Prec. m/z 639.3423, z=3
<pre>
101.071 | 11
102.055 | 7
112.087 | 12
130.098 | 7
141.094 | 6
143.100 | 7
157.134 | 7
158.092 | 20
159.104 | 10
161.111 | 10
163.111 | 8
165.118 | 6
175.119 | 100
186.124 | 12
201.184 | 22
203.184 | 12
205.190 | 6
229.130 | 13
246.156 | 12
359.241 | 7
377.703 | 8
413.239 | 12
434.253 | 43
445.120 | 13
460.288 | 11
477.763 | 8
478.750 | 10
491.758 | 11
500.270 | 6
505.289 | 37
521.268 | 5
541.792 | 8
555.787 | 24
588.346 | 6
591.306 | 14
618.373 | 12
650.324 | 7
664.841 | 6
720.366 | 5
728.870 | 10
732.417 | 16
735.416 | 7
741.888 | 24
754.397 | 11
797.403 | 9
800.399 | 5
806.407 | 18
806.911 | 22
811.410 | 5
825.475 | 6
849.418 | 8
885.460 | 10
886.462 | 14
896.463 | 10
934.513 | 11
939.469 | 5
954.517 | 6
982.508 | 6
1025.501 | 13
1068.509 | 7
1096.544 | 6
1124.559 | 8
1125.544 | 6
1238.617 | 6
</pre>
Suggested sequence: (+304.21)-EAINVEQAFQTIAR, carrying a sodium ion in place of a proton (+21.982 Da) at an undetermined site (prob. 0.90)
Annotation: 101.071: imm(Q); 102.055: imm(E); 112.087: imm(R-NH3); 158.092: y1-NH3; 175.119: y1; 229.130: y2-NH3; 246.156: y2; 359.241: y3; 434.253: b1; 460.288: y4; 505.289: b2; 588.346: y5; 618.373: b3; 732.417: b4; 735.416: y6; 741.888: y13++; 934.513: y8; 954.517: a6; 982.508: b6; 1068.509: y9-NH3

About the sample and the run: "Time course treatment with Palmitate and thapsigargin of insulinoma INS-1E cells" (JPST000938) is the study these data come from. Taxonomy: Rattus rattus. Sample details: material: INS-1E insulinoma cells; strain: INS-1E. The peptides result from digestion with trypsin. Mass spectrometer LTQ Orbitrap Velos, fragmentation HCD.